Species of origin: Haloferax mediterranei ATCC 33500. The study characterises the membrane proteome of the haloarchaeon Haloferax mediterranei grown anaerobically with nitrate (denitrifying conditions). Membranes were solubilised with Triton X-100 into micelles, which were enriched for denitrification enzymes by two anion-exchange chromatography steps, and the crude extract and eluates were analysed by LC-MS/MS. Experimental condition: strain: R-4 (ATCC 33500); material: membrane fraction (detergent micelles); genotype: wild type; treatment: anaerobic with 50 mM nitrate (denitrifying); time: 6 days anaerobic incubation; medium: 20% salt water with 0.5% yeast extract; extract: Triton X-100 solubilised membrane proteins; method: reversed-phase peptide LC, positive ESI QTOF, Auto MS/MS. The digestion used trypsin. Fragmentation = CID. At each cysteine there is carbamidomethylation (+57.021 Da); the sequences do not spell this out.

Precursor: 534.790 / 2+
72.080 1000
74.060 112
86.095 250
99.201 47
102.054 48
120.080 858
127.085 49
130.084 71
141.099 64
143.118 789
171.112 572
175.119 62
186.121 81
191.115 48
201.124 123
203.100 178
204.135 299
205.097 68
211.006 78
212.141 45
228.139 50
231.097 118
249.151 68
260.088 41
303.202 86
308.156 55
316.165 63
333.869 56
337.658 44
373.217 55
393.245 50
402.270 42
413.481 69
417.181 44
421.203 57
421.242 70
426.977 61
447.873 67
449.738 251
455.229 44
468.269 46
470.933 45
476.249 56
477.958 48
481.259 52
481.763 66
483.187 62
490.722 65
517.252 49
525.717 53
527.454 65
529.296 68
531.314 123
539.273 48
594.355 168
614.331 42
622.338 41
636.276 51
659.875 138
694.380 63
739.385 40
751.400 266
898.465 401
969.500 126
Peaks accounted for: 204.135 is y2 +GK, 303.202 is y3 +V, 531.314 is y5 +DI, 694.380 is y6 +Y, 751.400 is y7 +G, 898.465 is y8 +F, 449.738 is y8^2, 969.500 is y9 +A, 171.112 is b2 +VA, 130.084 is y1-NH3, 476.249 is y9-H2O^2, 143.118 is a2, 205.097 is int. FG, 483.187 is int. FGYD, 72.080 is immonium V, 86.095 is immonium L/I, 120.080 is immonium F
Best hit: VAFGYDIVGK
Confidence: 99%
Formula: C51H77N11O14
Explained intensity: 63%
Bond coverage: 7 of 9
Protein match: DUF7973 domain-containing protein (HFX_1603, I3R4Z9)
Protein's organism: Haloferax mediterranei
Neutral mass: 1067.565 Da
Order not shown by the fragments: D6-I7, G9-K10